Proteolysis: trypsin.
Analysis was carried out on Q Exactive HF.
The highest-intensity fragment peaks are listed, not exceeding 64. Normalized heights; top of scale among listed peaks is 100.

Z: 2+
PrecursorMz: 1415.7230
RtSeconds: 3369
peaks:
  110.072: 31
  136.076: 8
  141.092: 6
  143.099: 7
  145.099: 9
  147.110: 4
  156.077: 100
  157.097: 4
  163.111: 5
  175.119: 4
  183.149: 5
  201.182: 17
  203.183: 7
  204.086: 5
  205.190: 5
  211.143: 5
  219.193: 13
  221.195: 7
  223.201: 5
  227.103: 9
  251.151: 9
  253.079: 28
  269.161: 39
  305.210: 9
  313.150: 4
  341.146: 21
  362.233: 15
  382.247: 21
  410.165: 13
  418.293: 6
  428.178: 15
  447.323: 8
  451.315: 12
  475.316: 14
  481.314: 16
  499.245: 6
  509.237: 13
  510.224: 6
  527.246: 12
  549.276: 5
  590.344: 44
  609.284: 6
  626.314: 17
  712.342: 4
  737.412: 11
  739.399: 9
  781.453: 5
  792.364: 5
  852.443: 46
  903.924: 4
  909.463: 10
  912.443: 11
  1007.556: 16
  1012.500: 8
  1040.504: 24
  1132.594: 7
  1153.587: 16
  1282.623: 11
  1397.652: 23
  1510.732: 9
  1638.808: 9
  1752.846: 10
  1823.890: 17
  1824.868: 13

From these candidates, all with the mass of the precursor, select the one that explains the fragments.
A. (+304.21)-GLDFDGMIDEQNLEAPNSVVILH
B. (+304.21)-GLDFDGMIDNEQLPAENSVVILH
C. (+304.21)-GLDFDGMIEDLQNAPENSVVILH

Answer: C, (+304.21)-GLDFDGMIEDLQNAPENSVVILH. How many b and y ions match? 15 for A, 14 for B and 20 for C.

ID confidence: 0.99
Identified fragments: 110.072 -> Imm-H, 156.077 -> y1, 227.103 -> PE internal, 251.151 -> y2-H2O, 269.161 -> y2, 341.146 -> PEN internal, 362.233 -> b1, 382.247 -> y3, 428.178 -> PENS internal, 447.323 -> a2, 475.316 -> b2, 481.314 -> y4, 527.246 -> PENSV internal, 590.344 -> b3, 626.314 -> PENSVV internal, 737.412 -> b4, 781.453 -> y7, 852.443 -> b5, 909.463 -> b6, 1007.556 -> y9, 1040.504 -> b7, 1153.587 -> b8, 1282.623 -> b9, 1397.652 -> b10, 1510.732 -> b11, 1638.808 -> b12, 1752.846 -> b13, 1823.890 -> b14